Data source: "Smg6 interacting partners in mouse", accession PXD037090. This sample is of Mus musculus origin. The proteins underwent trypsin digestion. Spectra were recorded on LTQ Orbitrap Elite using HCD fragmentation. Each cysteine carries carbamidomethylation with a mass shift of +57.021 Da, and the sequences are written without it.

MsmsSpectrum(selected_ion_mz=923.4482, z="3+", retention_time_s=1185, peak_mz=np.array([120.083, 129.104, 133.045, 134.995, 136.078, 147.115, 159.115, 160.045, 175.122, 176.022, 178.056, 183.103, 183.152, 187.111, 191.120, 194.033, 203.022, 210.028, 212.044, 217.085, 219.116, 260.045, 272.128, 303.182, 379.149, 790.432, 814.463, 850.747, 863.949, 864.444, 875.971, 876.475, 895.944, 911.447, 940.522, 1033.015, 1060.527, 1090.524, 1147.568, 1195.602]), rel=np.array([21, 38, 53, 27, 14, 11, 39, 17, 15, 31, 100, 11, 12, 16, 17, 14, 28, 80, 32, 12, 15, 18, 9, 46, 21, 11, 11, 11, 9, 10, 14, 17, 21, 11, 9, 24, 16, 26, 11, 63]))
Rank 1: AFCPIDSGVEEEEQAKALGYRDQR
Estimated confidence: 90%
Elemental formula: C117H182N34O42S | Calculated monoisotopic mass: 2767.2872 Da | Error: +12.9 ppm | Explained intensity: 35% | Backbone bonds with an ion: 7 of 23 | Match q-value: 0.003 | Measured neutral mass: 2767.323 Da
Identified fragments: immonium F at 120.08, immonium C(cam) at 133.05, immonium Y at 136.08, y1 at 175.12, a2 at 191.12, b2 at 219.12, y2 at 303.18, b3 at 379.15, y22^3+ at 850.75, y15^2+ at 911.45, y18^2+ at 1033.02, y19^2+ at 1090.52, y21^2+ at 1195.60